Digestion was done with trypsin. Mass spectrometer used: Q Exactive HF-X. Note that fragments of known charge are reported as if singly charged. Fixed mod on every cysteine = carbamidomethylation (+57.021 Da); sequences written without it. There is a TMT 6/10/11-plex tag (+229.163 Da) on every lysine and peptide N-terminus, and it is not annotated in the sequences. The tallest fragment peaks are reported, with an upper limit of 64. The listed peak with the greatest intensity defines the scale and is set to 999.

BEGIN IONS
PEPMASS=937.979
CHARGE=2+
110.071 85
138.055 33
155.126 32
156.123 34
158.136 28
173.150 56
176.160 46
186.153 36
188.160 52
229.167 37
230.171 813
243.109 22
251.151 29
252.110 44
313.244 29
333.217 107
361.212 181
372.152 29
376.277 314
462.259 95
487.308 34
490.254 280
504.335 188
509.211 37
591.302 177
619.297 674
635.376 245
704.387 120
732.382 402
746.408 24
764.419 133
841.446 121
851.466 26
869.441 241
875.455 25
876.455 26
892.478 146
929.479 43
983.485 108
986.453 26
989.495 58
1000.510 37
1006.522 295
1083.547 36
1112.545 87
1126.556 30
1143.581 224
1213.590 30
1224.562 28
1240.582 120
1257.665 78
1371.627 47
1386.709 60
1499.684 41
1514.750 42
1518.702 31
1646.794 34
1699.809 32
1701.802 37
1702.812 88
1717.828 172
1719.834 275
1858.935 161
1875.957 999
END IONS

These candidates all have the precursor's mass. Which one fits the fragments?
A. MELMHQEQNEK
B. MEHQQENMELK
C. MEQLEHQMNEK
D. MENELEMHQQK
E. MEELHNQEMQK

E, that is, MEELHNQEMQK. Counting the matched b and y ions gives 6 for A, 5 for B, 6 for C, 7 for D and 17 for E.

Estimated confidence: 0.99
Fragment assignments: 110.071 immonium H; 230.171 intact tag; 243.109 internal NQ; 251.151 internal LH; 252.110 internal HN; 333.217 a1; 361.212 b1; 372.152 internal NQE; 376.277 y1; 462.259 a2; 487.308 y2-NH3; 490.254 b2; 504.335 y2; 509.211 internal HNQE; 591.302 a3; 619.297 b3; 635.376 y3; 704.387 a4; 732.382 b4; 746.408 y4-H2O; 764.419 y4; 841.446 a5; 869.441 b5; 875.455 y5-NH3; 876.455 y5-NH3 M+1; 892.478 y5; 983.485 b6; 989.495 y6-NH3; 1006.522 y6; 1126.556 y7-NH3; 1143.581 y7; 1240.582 b8; 1371.627 b9; 1499.684 b10; 1514.750 y10